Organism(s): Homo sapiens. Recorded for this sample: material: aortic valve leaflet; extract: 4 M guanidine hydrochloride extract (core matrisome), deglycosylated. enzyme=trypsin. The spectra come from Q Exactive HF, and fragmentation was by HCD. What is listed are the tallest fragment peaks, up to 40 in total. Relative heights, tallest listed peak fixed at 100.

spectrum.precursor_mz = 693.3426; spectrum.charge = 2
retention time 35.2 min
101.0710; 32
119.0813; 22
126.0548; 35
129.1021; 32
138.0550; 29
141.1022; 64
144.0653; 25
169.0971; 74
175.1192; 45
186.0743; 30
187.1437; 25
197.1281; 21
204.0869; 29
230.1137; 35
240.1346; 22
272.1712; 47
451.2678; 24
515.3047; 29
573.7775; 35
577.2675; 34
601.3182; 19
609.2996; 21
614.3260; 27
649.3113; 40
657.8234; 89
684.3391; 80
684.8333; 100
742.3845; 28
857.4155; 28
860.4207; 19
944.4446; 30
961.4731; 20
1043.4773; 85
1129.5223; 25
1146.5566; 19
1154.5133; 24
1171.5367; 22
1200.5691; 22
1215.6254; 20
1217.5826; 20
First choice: APAGQTSEESRPR [0.99]
PTMs: none
Elemental formula: C55H92N20O22
Theoretical neutral mass: 1384.6695 Da
Precursor error: +0.8 ppm
Cleavages seen: 8 of 12
Specificity: one end was not made by the enzyme
Order taken from the database: G4-Q5, S7-E9, S10-R11
Peak annotations: Imm-Q = 101.0710; a2 = 141.1022; b2 = 169.0971; y1 = 175.1192; internal-QT = 230.1137; b3 = 240.1346; y2 = 272.1712; y4 = 515.3047; y10²⁺ = 573.7775; y11²⁺ = 609.2996; y12-NH3²⁺ = 649.3113; y12²⁺ = 657.8234; precursor-H2O²⁺ = 684.3391; precursor-NH3²⁺ = 684.8333; y7 = 860.4207; y8-NH3 = 944.4446; y8 = 961.4731; y10-NH3 = 1129.5223; y10 = 1146.5566; y11-NH3 = 1200.5691; y11 = 1217.5826